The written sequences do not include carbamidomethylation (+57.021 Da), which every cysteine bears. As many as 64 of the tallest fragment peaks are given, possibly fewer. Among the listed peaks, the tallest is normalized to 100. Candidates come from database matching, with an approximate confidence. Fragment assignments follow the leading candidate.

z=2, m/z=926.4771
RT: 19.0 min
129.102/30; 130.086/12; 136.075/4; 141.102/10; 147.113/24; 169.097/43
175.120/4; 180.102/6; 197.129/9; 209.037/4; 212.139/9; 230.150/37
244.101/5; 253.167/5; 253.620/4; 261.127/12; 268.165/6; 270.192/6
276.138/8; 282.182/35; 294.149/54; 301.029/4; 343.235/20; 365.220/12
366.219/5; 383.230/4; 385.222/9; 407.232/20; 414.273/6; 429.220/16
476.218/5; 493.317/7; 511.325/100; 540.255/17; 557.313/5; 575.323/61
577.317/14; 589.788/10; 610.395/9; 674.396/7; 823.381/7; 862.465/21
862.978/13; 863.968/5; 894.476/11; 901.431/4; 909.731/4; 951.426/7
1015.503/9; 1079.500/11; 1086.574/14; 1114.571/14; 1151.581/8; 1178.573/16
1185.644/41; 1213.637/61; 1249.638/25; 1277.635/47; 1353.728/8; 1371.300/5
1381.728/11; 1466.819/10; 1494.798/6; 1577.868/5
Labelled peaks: 129.102 y1-H2O, 130.086 y1-NH3, 136.075 imm Y, 147.113 y1, 230.150 y2-CH4SO, 253.167 b2-NH3, 268.165 int(VPA), 270.192 b2, 276.138 y2-H2O, 282.182 int(PAL), 294.149 y2, 343.235 y3-CH4SO, 385.222 b3, 407.232 y3, 414.273 y4-CH4SO, 429.220 int(PALM[+15.9949]), 476.218 b7++, 511.325 y5-CH4SO, 540.255 b8++, 575.323 y5, 589.788 b9++, 610.395 y6-CH4SO, 674.396 y6, 823.381 b6, 894.476 precursor-CH4SO++, 951.426 b7, 1015.503 b8-CH4SO, 1079.500 b8, 1114.571 b9-CH4SO, 1178.573 b9, 1213.637 b10-CH4SO, 1249.638 a10, 1277.635 b10, 1381.728 b12-CH4SO
Suggested sequence: LRDM[+15.9949]YQQQVVPALM[+15.9949]K - firm
Modified residues: oxidation on M4 and oxidation on M14; Monoisotopic mass: 1850.9383 Da; Intensity explained: 71%; Bonds covered: 10 of 14; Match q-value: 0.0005; Taxon: Nitrospira moscoviensis; Order taken from the database: L1-R2, M4-Q6, P11-A12

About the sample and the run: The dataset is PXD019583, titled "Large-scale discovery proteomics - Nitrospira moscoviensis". The material is from Nitrospira moscoviensis. Sample conditions: strain: M-1; genome: NZ_CP011801.1; material: cells; medium: NOB mineral salts medium with nitrite; setting: membrane bioreactor, steady state; extract: membrane protein fraction (DDM solubilised). The protease here was trypsin. Spectra from Q Exactive.